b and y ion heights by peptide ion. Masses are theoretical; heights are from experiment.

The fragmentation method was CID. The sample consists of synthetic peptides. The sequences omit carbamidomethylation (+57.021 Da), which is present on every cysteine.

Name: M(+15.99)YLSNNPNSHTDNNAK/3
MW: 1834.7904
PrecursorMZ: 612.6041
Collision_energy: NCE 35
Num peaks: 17
311.106 140 b2
424.190 180 b3
446.236 30 y4
511.222 20 b4
549.252 160 y10++
561.263 20 y5
662.310 20 y6
663.295 140 y12++
695.788 10 b12++
706.811 529 y13++
739.308 10 b6
763.353 999 y14++
799.369 10 y7
836.361 20 b7
844.885 100 y15++
886.401 10 y8
1097.497 10 y10

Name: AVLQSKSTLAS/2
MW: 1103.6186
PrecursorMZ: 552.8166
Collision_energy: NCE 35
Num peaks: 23
171.113 50 b2
177.087 83 y2
284.197 133 b3
290.171 33 y3
391.219 33 y4
408.235 33 b8++
411.222 17 y8++
412.255 166 b4
464.777 300 b9++
467.764 766 y9++
478.251 100 y5
499.287 133 b5
500.295 999 b10++
517.298 50 y10++
606.346 83 y6
627.382 83 b6
693.378 283 y7
714.414 33 b7
815.462 100 b8
821.436 183 y8
928.546 383 b9
934.520 150 y9
999.583 33 b10

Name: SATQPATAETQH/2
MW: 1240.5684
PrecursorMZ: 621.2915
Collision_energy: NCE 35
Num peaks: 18
260.124 30 b3
385.183 40 y3
388.183 80 b4
427.704 20 y8++
485.235 20 b5
491.733 70 y9++
514.226 70 y4
542.257 190 y10++
556.273 50 b6
577.775 30 y11++
585.263 110 y5
657.320 30 b7
686.310 60 y6
728.357 40 b8
757.348 40 y7
854.400 999 y8
857.400 80 b9
982.459 30 y9

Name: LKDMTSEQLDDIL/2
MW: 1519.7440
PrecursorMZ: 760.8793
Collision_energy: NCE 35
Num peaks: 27
242.186 40 b2
245.186 40 y2
357.213 40 b3
360.213 20 y3
403.192 50 b7++
475.240 40 y4
488.254 60 b4
523.763 30 b9++
581.276 60 b10++
588.324 100 y5
589.301 200 b5
638.790 609 b11++
676.333 130 b6
695.332 999 b12++
704.337 170 y12++
716.383 290 y6
805.376 230 b7
845.425 70 y7
932.457 100 y8
933.435 300 b8
1033.505 90 y9
1046.519 270 b9
1161.546 160 b10
1164.545 20 y10
1276.573 310 b11
1279.572 70 y11
1389.657 40 b12